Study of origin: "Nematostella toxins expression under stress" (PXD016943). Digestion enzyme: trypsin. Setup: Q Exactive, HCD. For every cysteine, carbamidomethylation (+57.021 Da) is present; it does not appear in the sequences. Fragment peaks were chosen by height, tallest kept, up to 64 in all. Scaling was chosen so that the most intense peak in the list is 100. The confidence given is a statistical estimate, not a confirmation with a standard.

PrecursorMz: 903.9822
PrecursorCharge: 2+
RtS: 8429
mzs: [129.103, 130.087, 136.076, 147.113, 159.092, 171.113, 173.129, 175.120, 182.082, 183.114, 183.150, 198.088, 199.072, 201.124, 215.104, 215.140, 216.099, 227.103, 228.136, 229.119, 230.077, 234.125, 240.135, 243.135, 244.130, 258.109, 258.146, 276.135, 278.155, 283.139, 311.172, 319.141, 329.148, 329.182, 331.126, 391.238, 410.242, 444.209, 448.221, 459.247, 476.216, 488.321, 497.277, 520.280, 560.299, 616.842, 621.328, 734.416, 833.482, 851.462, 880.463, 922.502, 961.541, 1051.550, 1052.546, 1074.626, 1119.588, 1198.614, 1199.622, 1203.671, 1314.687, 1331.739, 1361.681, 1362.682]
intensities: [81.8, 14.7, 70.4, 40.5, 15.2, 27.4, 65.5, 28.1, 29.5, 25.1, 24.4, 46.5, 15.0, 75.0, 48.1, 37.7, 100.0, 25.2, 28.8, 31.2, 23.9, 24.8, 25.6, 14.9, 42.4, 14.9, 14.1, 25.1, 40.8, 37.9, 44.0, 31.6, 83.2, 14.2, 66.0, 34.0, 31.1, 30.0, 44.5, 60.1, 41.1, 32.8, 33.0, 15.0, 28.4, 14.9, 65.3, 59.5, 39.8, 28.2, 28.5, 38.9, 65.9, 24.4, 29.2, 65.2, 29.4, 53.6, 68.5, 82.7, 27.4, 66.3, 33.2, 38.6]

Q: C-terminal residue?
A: Lysine, K.

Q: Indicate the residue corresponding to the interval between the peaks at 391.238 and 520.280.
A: They sit 129.042 apart, and that matches glutamate (E) (residue mass 129.043).

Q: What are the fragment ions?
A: [(329.15, "b3"), (1203.67, "y10"), (129.10, "y1-H2O"), (1331.74, "y11"), (961.54, "y8"), (621.33, "y5"), (1074.63, "y9"), (734.42, "y6"), (215.10, "b2"), (448.22, "a4"), (476.22, "b4"), (278.16, "y2"), (147.11, "y1"), (833.48, "y7"), (391.24, "y3"), (1314.69, "y11-NH3"), (520.28, "y4"), (130.09, "y1-NH3")]

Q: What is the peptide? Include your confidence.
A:
  VDNFQELQVITELMK (0.90)

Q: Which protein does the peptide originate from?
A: Orn/DAP/Arg decarboxylase 2 N-terminal domain-containing protein (NEMVEDRAFT_v1g237274, A7SHW6), residues 129 to 143.

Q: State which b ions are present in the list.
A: b2, b3 and b4.